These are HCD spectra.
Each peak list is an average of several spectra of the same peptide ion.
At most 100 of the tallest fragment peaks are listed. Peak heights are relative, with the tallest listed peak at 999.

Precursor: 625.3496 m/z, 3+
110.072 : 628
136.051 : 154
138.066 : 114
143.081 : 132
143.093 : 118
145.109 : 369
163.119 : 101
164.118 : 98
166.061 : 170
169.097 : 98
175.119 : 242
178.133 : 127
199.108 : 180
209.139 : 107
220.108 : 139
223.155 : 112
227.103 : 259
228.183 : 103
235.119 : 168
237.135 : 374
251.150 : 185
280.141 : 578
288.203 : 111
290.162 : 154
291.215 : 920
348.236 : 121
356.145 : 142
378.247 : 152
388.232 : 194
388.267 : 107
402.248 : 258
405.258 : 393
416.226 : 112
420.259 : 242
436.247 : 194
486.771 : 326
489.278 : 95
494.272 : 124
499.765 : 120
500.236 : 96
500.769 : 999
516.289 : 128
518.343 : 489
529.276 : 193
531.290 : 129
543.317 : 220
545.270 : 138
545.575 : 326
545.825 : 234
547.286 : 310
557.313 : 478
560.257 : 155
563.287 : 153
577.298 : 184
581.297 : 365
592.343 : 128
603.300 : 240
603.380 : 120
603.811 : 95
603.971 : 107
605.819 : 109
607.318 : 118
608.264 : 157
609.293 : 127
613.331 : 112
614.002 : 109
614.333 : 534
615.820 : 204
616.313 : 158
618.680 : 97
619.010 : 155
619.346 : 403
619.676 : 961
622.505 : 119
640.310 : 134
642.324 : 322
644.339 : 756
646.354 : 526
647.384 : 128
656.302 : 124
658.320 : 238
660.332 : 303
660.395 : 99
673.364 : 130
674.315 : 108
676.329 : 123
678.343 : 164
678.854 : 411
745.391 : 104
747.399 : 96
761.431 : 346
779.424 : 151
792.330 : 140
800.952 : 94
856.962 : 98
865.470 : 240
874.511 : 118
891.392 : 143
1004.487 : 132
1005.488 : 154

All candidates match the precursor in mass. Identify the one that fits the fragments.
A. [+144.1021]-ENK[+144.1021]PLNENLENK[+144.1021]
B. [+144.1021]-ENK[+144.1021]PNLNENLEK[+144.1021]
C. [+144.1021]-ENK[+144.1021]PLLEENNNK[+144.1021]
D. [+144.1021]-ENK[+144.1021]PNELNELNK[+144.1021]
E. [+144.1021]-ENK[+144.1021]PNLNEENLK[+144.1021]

Option D, [+144.1021]-ENK[+144.1021]PNELNELNK[+144.1021]. Series b and y, matched ions: 9 for A, 7 for B, 5 for C, 13 for D and 8 for E.

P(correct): 99%
Labelled peaks: 291.215 y1 | 405.258 y2 | 518.343 y3 | 647.384 y4 | 761.431 y5 | 874.511 y6 | 800.952 y11++ | 660.395 b3 | 436.247 b5++ | 500.769 b6++ | 557.313 b7++ | 614.333 b8++ | 678.854 b9++ | 388.232 y2-NH3 | 605.819 b8-NH3++ | 619.346 p-H2O+++ | 619.676 p-NH3+++ | 145.109 tag ion